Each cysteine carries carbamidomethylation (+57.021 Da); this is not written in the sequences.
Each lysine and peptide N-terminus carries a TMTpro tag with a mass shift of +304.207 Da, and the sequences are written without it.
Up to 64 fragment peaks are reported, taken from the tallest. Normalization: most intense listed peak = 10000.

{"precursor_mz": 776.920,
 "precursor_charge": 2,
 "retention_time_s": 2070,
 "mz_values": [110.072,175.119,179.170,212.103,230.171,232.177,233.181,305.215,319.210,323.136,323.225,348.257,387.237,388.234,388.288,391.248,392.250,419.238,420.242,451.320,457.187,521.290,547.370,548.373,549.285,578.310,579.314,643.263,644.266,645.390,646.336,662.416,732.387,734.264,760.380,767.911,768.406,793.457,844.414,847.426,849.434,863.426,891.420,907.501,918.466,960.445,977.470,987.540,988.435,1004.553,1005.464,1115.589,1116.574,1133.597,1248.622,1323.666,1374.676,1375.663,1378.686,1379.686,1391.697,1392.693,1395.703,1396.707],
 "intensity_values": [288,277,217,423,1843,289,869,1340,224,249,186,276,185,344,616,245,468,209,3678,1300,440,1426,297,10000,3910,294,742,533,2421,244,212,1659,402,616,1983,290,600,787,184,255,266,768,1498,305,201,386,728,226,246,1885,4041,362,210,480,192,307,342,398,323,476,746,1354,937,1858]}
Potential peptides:
1. DEPNMNPK, confident
Modifications: only the fixed ones
Formula: C54[13C]14H111N13[15N]4O21S
Explained intensity: 67%
Residues whose order the peaks leave open: none
Explained peaks: internal PN (212.103), tag ion (305.215), a1 (392.250), b1 (420.242), y1 (451.320), internal PNMN (457.187), a2 (521.290), y2 (548.373), b2 (549.285), y3-NH3 (645.390), b3 (646.336), y3 (662.416), a4 (732.387), b4 (760.380), parent-H2O++ (767.911), parent-NH3++ (768.406), y4 (793.457), a5 (863.426), b5 (891.420), y5 (907.501), a6 (977.470), b6-NH3 (988.435), y6 (1004.553), b6 (1005.464), y7-H2O (1115.589), y7-NH3 (1116.574), y7 (1133.597)

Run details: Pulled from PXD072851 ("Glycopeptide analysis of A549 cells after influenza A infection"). The sample: organism: Homo sapiens; influenza A virus; strain: A549; material: cells; fraction: F14. Digested with trypsin. Tandem mass spectra were obtained by HCD.